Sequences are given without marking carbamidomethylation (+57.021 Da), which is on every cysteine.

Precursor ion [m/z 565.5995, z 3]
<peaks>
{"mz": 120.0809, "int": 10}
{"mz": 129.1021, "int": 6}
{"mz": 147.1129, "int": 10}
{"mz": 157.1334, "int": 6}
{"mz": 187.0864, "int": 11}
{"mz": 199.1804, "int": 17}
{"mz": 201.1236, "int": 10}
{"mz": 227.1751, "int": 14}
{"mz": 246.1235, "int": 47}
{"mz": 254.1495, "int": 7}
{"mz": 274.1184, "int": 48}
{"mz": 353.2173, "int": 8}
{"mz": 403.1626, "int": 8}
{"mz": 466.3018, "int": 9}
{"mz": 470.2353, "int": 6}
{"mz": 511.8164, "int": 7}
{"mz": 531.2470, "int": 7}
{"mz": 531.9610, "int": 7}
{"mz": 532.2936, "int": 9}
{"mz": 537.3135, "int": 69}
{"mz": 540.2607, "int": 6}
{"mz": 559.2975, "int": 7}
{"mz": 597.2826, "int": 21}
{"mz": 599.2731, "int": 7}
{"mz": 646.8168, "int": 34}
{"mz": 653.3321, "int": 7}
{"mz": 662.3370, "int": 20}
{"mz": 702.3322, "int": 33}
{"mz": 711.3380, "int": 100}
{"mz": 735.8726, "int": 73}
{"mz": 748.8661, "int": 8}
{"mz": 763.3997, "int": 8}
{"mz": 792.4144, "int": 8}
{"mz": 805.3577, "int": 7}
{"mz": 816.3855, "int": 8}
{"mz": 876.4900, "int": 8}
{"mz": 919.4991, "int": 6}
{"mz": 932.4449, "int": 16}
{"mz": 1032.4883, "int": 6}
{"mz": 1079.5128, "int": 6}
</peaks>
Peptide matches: {"SWEVNFGYIEHGEK": "99%"}
Modifications: none; Explained intensity: 51%; Bonds covered: 8 of 13; Precursor neutral mass: 1693.777 Da; Order not shown by the fragments: S1-W2, G7-I9, H11-E13
Annotation:
<peaks>
{"mz": 120.0809, "int": 10} Imm-F
{"mz": 129.1021, "int": 6} y1-H2O
{"mz": 147.1129, "int": 10} y1
{"mz": 157.1334, "int": 6} n/a
{"mz": 187.0864, "int": 11} n/a
{"mz": 199.1804, "int": 17} n/a
{"mz": 201.1236, "int": 10} n/a
{"mz": 227.1751, "int": 14} n/a
{"mz": 246.1235, "int": 47} a2
{"mz": 254.1495, "int": 7} n/a
{"mz": 274.1184, "int": 48} b2
{"mz": 353.2173, "int": 8} n/a
{"mz": 403.1626, "int": 8} b3
{"mz": 466.3018, "int": 9} n/a
{"mz": 470.2353, "int": 6} y4
{"mz": 511.8164, "int": 7} n/a
{"mz": 531.2470, "int": 7} n/a
{"mz": 531.9610, "int": 7} n/a
{"mz": 532.2936, "int": 9} n/a
{"mz": 537.3135, "int": 69} n/a
{"mz": 540.2607, "int": 6} y9++
{"mz": 559.2975, "int": 7} n/a
{"mz": 597.2826, "int": 21} y10++
{"mz": 599.2731, "int": 7} y5
{"mz": 646.8168, "int": 34} y11++
{"mz": 653.3321, "int": 7} n/a
{"mz": 662.3370, "int": 20} n/a
{"mz": 702.3322, "int": 33} y12-H2O++
{"mz": 711.3380, "int": 100} y12++
{"mz": 735.8726, "int": 73} n/a
{"mz": 748.8661, "int": 8} n/a
{"mz": 763.3997, "int": 8} n/a
{"mz": 792.4144, "int": 8} n/a
{"mz": 805.3577, "int": 7} n/a
{"mz": 816.3855, "int": 8} n/a
{"mz": 876.4900, "int": 8} n/a
{"mz": 919.4991, "int": 6} n/a
{"mz": 932.4449, "int": 16} y8
{"mz": 1032.4883, "int": 6} n/a
{"mz": 1079.5128, "int": 6} y9
</peaks>

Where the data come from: Sample conditions: run type: standard. For these spectra the fragmentation method was HCD. The peptides are synthetic standards.